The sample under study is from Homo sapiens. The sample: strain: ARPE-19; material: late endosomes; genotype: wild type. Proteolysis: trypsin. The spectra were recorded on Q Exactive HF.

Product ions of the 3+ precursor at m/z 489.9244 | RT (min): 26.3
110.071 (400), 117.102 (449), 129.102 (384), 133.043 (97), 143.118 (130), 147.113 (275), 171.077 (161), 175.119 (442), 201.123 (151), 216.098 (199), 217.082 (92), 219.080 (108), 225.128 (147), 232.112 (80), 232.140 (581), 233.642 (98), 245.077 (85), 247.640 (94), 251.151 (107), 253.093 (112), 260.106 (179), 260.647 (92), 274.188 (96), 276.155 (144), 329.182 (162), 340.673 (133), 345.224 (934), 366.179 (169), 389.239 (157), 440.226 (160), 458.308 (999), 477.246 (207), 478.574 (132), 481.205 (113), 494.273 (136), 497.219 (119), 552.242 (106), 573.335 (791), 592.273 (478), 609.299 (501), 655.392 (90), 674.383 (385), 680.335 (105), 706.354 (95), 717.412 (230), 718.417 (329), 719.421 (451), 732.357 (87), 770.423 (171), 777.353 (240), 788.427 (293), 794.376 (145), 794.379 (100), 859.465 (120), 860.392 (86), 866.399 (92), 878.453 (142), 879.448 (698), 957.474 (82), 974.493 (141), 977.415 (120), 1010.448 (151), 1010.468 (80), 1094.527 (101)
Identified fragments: 175.119 (y1) | 232.140 (y2) | 345.224 (y3) | 458.308 (y4) | 573.335 (y5) | 674.383 (y6) | 788.427 (y7) | 859.465 (y8) | 974.493 (y9) | 494.273 (b4) | 247.640 (b4++) | 609.299 (b5) | 680.335 (b6) | 340.673 (b6++) | 794.379 (b7) | 1010.448 (b9) | 329.182 (y6-NH3++) | 770.423 (y7-H2O) | 1094.527 (y10-NH3) | 477.246 (b4-NH3) | 592.273 (b5-NH3) | 777.353 (b7-NH3) | 497.219 (b9-NH3++) | 216.098 (int. NT) | 217.082 (int. TD) | 251.151 (int. LH) | 253.093 (int. HD) | 366.179 (int. DLH) | 481.205 (int. DLHD) | 110.071 (immonium H)
Putative peptide: KDLHDANTDLIGR
Probability: 99%
Molecular formula: C61H102N20O22
Mass error: +2.5 ppm
Backbone bonds with an ion: 9 of 12
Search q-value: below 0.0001
Source protein: Monocarboxylate transporter 1 (SLC16A1, P53985)
Protein's organism: Homo sapiens
Stretches of unproven order: K1-H4